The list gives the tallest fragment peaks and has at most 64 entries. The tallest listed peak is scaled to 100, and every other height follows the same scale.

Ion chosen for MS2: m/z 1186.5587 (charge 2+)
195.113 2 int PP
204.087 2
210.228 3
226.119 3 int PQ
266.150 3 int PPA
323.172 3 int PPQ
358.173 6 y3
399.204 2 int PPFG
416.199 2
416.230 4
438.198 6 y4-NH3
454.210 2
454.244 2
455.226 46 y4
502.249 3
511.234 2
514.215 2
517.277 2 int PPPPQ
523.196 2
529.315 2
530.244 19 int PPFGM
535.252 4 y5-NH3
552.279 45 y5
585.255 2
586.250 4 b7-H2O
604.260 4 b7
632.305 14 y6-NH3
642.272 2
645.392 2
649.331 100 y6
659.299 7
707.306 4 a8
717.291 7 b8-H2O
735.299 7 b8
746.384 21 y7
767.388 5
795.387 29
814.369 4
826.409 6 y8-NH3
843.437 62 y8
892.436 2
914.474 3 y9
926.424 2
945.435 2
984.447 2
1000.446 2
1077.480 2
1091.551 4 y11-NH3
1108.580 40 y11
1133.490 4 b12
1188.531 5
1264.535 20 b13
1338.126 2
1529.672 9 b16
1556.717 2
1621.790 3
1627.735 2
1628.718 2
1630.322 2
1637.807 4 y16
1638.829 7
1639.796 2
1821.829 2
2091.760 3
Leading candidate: MGMGVAGMPPFGMPPAPPPPPPQN
Posterior probability: 0.90
Modifications: none | Formula: C107H162N26O27S4 | Calculated monoisotopic mass: 2371.0986 Da | Cleavages seen: 11 of 23 | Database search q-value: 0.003 | Source protein: Splicing factor 1 (SF1, Q15637) | Position in protein: 616-639 | Organism: Homo sapiens

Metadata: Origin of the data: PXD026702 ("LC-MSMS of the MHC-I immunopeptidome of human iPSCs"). Material from Homo sapiens was analysed. Experimental condition: strain: Fibro-iPSC; material: cells; treatment: interferon gamma; dose: 40 ng/mL; time: 72 hours; extract: MHC class I immunoprecipitation (W6/32). Was there a digestion step? No, the peptides were measured without protease treatment. Data were collected on Q Exactive HF.